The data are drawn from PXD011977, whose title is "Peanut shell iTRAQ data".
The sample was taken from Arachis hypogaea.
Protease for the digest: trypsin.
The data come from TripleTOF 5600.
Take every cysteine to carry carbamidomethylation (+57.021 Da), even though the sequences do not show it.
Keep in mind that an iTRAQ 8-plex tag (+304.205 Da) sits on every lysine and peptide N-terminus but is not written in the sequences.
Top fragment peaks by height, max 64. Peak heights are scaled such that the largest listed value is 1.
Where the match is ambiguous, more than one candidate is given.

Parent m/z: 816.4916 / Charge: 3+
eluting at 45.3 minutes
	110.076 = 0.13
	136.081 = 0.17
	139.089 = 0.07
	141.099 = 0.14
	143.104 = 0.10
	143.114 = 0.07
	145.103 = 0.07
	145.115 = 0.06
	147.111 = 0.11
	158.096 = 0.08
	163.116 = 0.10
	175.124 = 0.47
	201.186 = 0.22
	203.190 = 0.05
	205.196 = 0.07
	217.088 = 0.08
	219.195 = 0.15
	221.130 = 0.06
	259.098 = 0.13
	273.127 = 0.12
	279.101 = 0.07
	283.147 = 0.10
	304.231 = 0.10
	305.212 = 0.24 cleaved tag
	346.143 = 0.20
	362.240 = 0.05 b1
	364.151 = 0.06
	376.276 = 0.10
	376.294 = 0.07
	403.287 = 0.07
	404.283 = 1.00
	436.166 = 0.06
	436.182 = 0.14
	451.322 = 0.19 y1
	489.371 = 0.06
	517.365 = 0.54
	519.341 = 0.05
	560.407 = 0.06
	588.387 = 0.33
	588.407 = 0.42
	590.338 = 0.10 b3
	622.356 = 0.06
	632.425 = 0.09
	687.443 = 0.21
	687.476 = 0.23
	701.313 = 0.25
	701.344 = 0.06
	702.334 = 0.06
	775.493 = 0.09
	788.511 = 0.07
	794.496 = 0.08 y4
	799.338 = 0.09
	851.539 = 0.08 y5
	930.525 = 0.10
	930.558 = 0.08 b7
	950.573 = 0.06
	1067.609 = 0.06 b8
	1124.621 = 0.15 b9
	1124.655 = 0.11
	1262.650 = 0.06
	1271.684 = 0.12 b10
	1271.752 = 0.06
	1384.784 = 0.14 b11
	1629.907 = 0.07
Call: GVEVGLAHGFLLVGPFVK, 0.90
Formula: C103[13C]14H187N27[15N]2O27 | Error: -1.3 ppm | Intensity explained: 15% | Bonds covered: 10 of 17 | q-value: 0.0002 | Neutral mass: 2446.453 Da | Residues the ladder does not order: V2-E3, V4-A7, L12-V13, P15-V17